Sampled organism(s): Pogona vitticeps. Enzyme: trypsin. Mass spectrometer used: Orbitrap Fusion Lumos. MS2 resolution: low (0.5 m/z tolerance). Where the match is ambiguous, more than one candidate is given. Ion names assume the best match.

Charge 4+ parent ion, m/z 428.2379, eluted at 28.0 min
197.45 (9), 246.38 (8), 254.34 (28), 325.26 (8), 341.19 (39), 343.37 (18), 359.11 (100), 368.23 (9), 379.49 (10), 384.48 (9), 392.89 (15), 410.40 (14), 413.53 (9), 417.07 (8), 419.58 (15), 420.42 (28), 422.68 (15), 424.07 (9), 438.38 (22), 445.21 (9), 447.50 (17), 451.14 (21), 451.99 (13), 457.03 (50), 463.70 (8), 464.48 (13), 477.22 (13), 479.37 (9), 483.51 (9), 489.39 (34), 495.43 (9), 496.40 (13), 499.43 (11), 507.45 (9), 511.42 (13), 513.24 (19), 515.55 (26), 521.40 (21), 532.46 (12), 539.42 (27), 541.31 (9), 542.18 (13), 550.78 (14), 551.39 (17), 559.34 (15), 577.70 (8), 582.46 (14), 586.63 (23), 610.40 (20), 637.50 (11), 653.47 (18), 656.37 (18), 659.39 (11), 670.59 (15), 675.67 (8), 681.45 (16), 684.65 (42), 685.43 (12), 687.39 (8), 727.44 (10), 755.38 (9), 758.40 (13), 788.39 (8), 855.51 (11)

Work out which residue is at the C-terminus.
K, that is, lysine.

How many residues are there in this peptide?
Length: 16 residues.

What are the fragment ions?
246.38 = y2; 254.34 = b2; 341.19 = b7²⁺; 343.37 = y3; 410.40 = a4; 438.38 = b4; 457.03 = b13³⁺; 489.39 = b14³⁺; 511.42 = y5-H2O or a5; 515.55 = y9²⁺; 521.40 = b5-H2O; 539.42 = b5; 582.46 = a6 or b11-H2O²⁺; 586.63 = y11²⁺; 610.40 = b6; 681.45 = b7; 684.65 = b13²⁺

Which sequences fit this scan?
- RPPSTAAKSERGEPVK (99%)

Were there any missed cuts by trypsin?
The sequence shows 2: after K8 and R11.

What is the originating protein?
Microtubule-associated protein (LOC110082048, A0ABM5GRP7), residues 367 to 382.